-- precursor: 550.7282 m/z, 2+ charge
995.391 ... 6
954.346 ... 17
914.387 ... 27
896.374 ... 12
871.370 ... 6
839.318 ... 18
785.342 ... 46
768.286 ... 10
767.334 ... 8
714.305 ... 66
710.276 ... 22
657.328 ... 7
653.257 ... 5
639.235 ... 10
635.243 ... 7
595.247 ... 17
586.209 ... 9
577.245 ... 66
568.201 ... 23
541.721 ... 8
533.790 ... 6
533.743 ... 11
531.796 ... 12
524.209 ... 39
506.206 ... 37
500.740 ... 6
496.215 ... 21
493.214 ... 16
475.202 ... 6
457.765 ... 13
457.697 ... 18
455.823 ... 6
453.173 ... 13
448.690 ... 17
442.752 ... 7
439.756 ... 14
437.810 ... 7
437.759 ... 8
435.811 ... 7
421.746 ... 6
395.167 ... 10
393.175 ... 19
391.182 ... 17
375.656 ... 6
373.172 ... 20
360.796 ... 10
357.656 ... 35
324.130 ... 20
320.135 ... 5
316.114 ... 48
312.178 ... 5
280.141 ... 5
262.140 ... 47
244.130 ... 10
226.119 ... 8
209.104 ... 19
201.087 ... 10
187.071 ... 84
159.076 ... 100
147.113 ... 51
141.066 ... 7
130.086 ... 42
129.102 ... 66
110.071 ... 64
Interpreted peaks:
* 147.113 = y1
* 262.140 = y2
* 391.182 = y3
* 506.206 = y4
* 577.245 = y5
* 714.305 = y6
* 357.656 = y6^2+
* 785.342 = y7
* 393.175 = y7^2+
* 914.387 = y8
* 457.697 = y8^2+
* 493.214 = y9^2+
* 187.071 = b2
* 316.114 = b3
* 524.209 = b5
* 595.247 = b6
* 710.276 = b7
* 839.318 = b8
* 954.346 = b9
* 129.102 = y1-H2O
* 130.086 = y1-NH3
* 244.130 = y2-H2O
* 373.172 = y3-H2O
* 767.334 = y7-H2O
* 896.374 = y8-H2O
* 448.690 = y8-H2O^2+
* 159.076 = a2
* 496.215 = a5
* 541.721 = precursor-H2O^2+
* 201.087 = AE internal
* 209.104 = AH internal
* 280.141 = AHA internal
* 324.130 = HAD internal
* 395.167 = AHAD internal
* 453.173 = HADE internal
* 110.071 = H immonium
Best match: DAEAHADEDK (very strong, 99%)
Precursor error: +0.0 ppm
Bond coverage: 9 of 9
Order not fixed by the main ion series: none

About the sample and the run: Protein digestion was performed with trypsin. Setup: Orbitrap Exploris 480, HCD.